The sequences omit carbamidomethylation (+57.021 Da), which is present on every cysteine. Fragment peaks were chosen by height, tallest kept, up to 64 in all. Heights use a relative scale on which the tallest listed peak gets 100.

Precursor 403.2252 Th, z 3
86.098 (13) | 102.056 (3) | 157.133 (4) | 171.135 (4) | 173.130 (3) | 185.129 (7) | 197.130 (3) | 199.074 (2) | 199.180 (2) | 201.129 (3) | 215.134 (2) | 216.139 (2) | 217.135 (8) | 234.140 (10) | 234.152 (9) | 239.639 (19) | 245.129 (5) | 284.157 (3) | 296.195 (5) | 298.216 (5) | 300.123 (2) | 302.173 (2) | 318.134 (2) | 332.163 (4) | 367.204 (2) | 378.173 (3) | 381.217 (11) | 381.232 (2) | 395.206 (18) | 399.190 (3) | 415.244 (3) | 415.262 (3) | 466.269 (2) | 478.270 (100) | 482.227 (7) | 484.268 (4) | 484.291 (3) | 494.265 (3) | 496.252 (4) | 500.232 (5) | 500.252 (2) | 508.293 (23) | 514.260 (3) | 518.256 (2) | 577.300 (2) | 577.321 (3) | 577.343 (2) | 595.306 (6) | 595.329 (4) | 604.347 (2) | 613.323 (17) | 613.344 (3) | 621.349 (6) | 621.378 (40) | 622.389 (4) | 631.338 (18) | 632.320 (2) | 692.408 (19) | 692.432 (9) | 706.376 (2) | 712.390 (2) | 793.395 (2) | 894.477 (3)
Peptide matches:
1. ITVTSEVPFSK (near certain, 99%)
Modified residues: none | Monoisotopic mass: 1206.6496 Da | Error: +3.4 ppm | Matched intensity: 53% | Bond coverage: 8 of 10 | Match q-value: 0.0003 | Measured neutral mass: 1206.654 Da | Order not fixed by the main ion series: I1-T2, S10-K11
Fragment matches:
86.10 imm. L/I
102.06 imm. E
173.13 internal TV-28
197.13 b2-18
201.13 internal TV
215.13 b2
216.14 y2-18
217.14 internal PF-28
234.14 y2
239.64 y4^2
245.13 internal PF
296.20 b3-18
300.12 internal TSE-18
302.17 internal TVT
318.13 internal TSE
332.16 internal PFS
381.22 y3
415.26 b4
478.27 y4
484.27 b5-18
577.34 y5
613.32 b6-18
631.34 b6
706.38 y6
712.39 b7-18
793.40 y7
894.48 y8

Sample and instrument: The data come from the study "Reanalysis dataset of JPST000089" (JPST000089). Sampled organism(s): Homo sapiens. The sample: strain: TIG-120; material: dermal fibroblast cells. Proteolytic enzyme: trypsin. Analysis was carried out on TripleTOF 5600.